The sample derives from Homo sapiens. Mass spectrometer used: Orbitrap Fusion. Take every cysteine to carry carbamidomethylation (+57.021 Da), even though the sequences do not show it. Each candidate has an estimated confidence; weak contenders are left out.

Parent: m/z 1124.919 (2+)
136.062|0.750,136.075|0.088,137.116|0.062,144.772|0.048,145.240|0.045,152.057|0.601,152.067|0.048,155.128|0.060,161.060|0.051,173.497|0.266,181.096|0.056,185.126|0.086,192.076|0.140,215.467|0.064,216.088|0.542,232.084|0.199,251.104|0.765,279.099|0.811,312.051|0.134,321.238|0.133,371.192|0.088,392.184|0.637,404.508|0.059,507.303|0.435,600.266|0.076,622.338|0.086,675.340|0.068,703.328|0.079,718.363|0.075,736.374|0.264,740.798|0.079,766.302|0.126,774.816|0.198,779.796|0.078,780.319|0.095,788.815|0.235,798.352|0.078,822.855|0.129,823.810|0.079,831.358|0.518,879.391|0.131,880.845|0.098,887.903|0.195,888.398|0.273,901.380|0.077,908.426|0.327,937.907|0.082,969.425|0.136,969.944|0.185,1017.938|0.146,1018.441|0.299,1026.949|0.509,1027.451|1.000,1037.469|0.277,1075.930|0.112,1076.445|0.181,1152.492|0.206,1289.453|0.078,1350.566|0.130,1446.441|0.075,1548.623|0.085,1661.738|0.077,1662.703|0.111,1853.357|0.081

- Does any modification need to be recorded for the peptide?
  Yes, this peptide has phosphorylation on S5, phosphorylation on S7, a heavy SILAC label on R17 and a heavy SILAC label on K18.

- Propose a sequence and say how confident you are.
  DYLLS[+79.9663]ES[+79.9663]EDEGDNDGER[+10.0083]K[+8.0142] - almost certain

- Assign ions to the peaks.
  {"y1": 155.128, "y2": 321.238, "y4": 507.303, "y6": 736.374, "y8": 908.426, "y9": 1037.469, "y10": 1152.492, "b2": 279.099, "b3": 392.184, "y1-H2O": 137.116, "y6-H2O": 718.363, "y12-H3PO4": 1350.566, "y14-H3PO4^2": 823.810, "b6-H3PO4": 703.328, "a2": 251.104, "parent-H3PO4^2": 1075.930, "Imm-Y": 136.075, "parent-H3PO4^2 iso1": 1076.445}

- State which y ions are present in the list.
  y1, y2, y4, y6, y8, y9 and y10.

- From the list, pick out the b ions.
  b2 and b3.